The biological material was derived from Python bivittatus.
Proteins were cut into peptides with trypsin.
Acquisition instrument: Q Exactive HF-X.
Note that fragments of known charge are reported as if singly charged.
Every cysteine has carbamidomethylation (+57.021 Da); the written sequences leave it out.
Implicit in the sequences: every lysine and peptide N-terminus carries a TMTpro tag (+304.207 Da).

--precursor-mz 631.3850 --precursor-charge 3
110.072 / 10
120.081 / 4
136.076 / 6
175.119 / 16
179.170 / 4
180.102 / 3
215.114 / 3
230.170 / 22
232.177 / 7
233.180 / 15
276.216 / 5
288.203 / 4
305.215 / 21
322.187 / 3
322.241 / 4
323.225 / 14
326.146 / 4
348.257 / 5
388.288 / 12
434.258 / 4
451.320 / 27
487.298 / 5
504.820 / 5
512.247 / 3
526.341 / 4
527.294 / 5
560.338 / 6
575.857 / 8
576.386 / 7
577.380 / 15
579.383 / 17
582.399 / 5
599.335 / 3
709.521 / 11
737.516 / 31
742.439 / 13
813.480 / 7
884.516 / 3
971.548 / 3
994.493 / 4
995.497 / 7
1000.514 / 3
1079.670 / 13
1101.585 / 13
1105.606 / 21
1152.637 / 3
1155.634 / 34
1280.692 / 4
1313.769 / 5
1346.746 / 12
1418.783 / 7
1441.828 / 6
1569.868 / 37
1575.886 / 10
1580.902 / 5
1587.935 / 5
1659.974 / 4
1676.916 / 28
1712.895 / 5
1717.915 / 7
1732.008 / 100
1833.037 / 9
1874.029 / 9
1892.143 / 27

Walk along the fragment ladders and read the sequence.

Given a precursor m/z of 631.3850 and a charge of 3+, the neutral mass equals 1891.133 Da.

y ions: C-terminus first, starting mass water plus a proton (19.018):
y1 451.320: +432.302 = K(+304.21)
y2 579.383: +128.063 = Q
y3 742.439: +163.056 = Y
y4 813.480: +71.041 = A
y5 884.516: +71.036 = A
y6 971.548: +87.032 = S
y8 1155.634: +184.086 = a gap consistent with P + S
How far from the last y ion to MH+? 736.51 = K(+304.21) with the terminal +304.21

b series, N-terminal residue first, counted from a proton (1.007):
b1 737.516: +736.509 = K(+304.21) with the terminal +304.21
b 1079.670: +342.154 = a gap (residues unknown)
b 1313.769: +234.099 = a gap consistent with A + Y, or F + S, or H + P
b 1441.828: +128.059 = Q
Last b ion to MH+ minus water: 432.30 = K(+304.21)

What the steps support is K<184.086>SAAYQK; they leave the rest open.

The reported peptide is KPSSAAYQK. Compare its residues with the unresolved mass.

- PS: calculated 184.085, observed 184.086
The whole peptide comes to 1891.135 Da, against 1891.133 measured.

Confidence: 0.99
Peak labels: 136.076 is immonium Y, 305.215 is cleaved tag, 451.320 is y1, 504.820 is b4^2+, 575.857 is b6^2+, 579.383 is y2, 709.521 is a1, 737.516 is b1, 742.439 is y3, 813.480 is y4, 884.516 is y5, 971.548 is y6, 1079.670 is b5, 1155.634 is y8, 1313.769 is b7, 1441.828 is b8, 1892.143 is precursor